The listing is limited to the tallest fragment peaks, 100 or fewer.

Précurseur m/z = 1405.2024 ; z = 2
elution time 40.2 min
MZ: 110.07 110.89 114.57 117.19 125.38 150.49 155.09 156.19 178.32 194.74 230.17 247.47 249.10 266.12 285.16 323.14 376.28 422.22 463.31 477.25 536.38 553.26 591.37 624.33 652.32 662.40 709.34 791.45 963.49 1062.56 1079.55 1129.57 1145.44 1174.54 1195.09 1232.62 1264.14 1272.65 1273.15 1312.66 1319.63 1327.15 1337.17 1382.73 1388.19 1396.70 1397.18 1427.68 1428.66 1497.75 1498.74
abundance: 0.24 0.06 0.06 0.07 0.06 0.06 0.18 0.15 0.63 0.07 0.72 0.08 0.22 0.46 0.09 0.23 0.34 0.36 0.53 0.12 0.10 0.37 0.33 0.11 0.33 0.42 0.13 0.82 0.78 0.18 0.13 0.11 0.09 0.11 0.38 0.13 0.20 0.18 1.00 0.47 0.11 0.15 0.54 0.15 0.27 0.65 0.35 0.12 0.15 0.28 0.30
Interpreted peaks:
110.07 → H immonium
230.17 → tag ion
249.10 → b2-NH3
266.12 → b2
285.16 → internal QGV
323.14 → b3
376.28 → y1
422.22 → b4
463.31 → y2
553.26 → b5
591.37 → y3
652.32 → b6
662.40 → y4
709.34 → b7
791.45 → y5
963.49 → y7
1062.56 → y8
1079.55 → y16++
1264.14 → y20-NH3++
1272.65 → y20++
1312.66 → y10
1382.73 → b11
1396.70 → precursor-NH3++
1427.68 → y11
1497.75 → b12
Likeliest peptide: HQGVMVGMGQK[TMT6plex]DSYVGDEAQSK[TMT6plex]
Conf.: 99%
Modifications: a TMT 6/10/11-plex tag on K11 and a TMT 6/10/11-plex tag on K22
Molecular formula: C113[13C]8H195N31[15N]2O39S2
Share of listed intensity explained: 62%
Measured neutral mass: 2808.390 Da

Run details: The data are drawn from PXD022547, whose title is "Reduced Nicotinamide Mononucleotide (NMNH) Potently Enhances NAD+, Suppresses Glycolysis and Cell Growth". The sample is from Homo sapiens. The sample: material: cultured cells. The digesting enzyme was trypsin. The measurements used Orbitrap Fusion Lumos as the mass spectrometer and HCD for fragmentation.